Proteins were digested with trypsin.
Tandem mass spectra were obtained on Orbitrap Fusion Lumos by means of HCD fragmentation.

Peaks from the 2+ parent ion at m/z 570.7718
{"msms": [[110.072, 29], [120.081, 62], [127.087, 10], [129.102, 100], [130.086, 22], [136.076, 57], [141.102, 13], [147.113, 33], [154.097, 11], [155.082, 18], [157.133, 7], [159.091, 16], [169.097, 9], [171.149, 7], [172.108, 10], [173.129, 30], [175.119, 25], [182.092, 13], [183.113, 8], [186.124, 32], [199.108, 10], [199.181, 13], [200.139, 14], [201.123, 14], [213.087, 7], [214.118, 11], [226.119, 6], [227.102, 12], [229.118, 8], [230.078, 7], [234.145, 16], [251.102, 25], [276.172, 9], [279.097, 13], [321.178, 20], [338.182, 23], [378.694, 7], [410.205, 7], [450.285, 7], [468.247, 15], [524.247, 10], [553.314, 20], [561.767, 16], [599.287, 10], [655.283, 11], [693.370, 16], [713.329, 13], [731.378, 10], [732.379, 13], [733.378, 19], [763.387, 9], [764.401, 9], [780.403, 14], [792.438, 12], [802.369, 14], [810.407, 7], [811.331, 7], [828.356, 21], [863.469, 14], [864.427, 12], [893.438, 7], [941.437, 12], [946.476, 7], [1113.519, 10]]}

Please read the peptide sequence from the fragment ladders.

A neutral mass of 1139.529 Da follows from the precursor at m/z 570.7718 with charge 2+.

Beginning at water plus a proton (19.018), read the y ions from the C-terminus:
y1 147.113: +128.095 = K
y2 234.145: +87.032 = S
y3 321.178: +87.033 = S
y4 468.247: +147.069 = F
y5 599.287: +131.040 = M
y6 713.329: +114.042 = N
y7 828.356: +115.027 = D
y8 941.437: +113.081 = L/I
Step from the final y ion to the whole peptide (MH+): 199.10 = a gap consistent with A + Q

Together the steps give (199.10 Da)LDNMFSSK, with each open stretch written as its mass. Each L may be isoleucine.

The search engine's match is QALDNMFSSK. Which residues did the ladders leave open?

199.10 = QA (calculated 199.096)
Whole peptide: calculated 1139.528 Da, measured 1139.529.

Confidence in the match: 99%
Peaks accounted for: 120.081 immonium F, 129.102 y1-H2O, 130.086 y1-NH3, 147.113 y1, 172.108 a2, 182.092 b2-H2O, 234.145 y2, 321.178 y3, 410.205 b4-H2O, 468.247 y4, 524.247 b5-H2O, 561.767 prec-H2O^2+, 599.287 y5, 655.283 b6-H2O, 713.329 y6, 811.331 y7-NH3, 828.356 y7, 941.437 y8